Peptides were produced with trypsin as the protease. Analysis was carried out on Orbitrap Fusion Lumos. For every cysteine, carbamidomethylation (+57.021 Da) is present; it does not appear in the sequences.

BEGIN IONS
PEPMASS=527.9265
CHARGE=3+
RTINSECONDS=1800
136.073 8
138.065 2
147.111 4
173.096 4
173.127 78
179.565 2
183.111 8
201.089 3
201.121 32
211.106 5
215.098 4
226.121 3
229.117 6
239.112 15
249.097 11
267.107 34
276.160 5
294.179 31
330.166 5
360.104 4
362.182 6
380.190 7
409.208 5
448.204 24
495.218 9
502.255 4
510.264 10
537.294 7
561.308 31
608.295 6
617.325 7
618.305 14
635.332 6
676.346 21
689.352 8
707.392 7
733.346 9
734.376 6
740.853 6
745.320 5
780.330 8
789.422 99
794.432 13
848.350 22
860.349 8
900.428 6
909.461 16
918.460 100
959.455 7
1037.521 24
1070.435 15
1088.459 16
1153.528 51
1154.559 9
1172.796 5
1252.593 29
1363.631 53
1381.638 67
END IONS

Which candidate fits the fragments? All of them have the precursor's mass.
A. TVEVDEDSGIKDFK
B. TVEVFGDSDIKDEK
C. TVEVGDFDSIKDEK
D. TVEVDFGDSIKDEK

A fits best.

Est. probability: 0.99
Annotation: 147.111 -> y(1), 173.127 -> a(2), 183.111 -> b(2)-H2O, 201.121 -> b(2), 211.106 -> int. VE-H2O, 229.117 -> int. VE, 294.179 -> y(2), 330.166 -> b(3), 360.104 -> int. DED, 409.208 -> y(3), 537.294 -> y(4), 740.853 -> y(13)++, 794.432 -> y(7), 909.461 -> y(8), 1153.528 -> y(10), 1252.593 -> y(11), 1363.631 -> y(12)-H2O, 1381.638 -> y(12)
Probably co-isolated: HELDLICR [z=2] - 267.107 -> b(2), 380.190 -> b(3), 495.218 -> b(4), 608.295 -> b(5), 789.422 -> y(6), 918.460 -> y(7)